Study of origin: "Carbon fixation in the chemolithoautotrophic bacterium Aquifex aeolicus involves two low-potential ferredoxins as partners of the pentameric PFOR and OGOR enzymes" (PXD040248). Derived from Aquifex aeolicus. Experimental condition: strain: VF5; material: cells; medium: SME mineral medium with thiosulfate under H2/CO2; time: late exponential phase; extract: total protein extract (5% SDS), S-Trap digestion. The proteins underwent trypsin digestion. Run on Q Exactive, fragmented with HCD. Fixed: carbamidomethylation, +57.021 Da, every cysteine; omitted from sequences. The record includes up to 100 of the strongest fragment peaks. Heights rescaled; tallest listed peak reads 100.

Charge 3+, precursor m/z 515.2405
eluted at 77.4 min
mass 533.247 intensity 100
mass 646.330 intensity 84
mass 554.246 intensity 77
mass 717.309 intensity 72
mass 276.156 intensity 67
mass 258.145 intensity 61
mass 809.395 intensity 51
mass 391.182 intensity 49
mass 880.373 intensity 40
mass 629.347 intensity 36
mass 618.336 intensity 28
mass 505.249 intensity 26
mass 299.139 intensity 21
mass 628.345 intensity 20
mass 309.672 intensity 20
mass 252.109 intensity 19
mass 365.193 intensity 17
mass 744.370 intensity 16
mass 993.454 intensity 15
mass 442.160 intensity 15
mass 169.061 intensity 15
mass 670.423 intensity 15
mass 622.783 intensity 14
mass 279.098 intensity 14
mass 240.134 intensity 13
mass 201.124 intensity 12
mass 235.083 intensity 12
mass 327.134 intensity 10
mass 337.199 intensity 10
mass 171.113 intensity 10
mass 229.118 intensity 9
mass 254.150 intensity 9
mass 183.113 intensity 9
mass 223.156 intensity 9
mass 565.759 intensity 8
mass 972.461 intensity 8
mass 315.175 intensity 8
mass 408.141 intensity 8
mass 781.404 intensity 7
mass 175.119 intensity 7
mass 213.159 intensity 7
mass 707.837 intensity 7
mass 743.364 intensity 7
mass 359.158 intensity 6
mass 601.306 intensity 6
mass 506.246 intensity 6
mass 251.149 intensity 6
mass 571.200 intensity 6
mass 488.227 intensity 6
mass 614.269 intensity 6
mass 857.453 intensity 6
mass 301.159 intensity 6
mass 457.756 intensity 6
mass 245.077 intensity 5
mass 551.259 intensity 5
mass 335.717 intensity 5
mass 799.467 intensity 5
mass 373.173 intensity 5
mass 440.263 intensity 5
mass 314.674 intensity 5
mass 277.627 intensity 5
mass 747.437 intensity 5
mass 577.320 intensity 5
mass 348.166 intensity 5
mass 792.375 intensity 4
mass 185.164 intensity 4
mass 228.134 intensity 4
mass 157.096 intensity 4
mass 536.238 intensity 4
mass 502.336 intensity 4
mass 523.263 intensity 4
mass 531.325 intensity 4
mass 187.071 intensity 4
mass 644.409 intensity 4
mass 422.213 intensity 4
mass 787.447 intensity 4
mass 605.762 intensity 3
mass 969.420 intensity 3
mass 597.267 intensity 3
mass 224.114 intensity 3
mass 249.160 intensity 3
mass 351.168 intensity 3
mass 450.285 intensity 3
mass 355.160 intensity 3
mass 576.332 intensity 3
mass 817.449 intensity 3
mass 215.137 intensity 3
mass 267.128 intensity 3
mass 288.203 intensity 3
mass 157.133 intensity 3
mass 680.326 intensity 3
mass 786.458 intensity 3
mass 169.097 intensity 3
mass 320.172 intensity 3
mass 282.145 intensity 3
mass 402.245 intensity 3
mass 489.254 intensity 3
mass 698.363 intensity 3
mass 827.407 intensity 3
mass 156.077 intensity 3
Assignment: EGLNHIYYYDEK (very high, 99%)
Chemical formula: C71H98N16O23; Cleavages seen: 10 of 11; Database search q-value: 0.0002; Protein: Uncharacterized protein aq_545 (aq_545, O66822); Cleavage: one end was not made by the enzyme
What each peak is:
y2: 276.156
y3: 391.182
y4: 554.246
y4²⁺: 277.627
y5: 717.309
y5²⁺: 359.158
y6: 880.373
y7: 993.454
y8²⁺: 565.759
y9²⁺: 622.783
y11²⁺: 707.837
b2: 187.071
b5: 551.259
b7: 827.407
y2-H2O: 258.145
y3-H2O: 373.173
y4-H2O: 536.238
y7-H2O²⁺: 488.227
y9-NH3²⁺: 614.269
b2-H2O: 169.061
b3-H2O: 282.145
b5-H2O: 533.247
b5-H2O²⁺: 267.128
b6-H2O: 646.330
b7-H2O: 809.395
b8-H2O: 972.461
a5: 523.263
GL internal: 171.113
HI-CO internal: 223.156
NH-CO internal: 224.114
LN internal: 228.134
DE internal: 245.077
HI internal: 251.149
NH internal: 252.109
YD internal: 279.098
YY-CO internal: 299.139
YY internal: 327.134
LNH internal: 365.193
YDE internal: 408.141
GLNH internal: 422.213
YYD internal: 442.160
YYDE internal: 571.200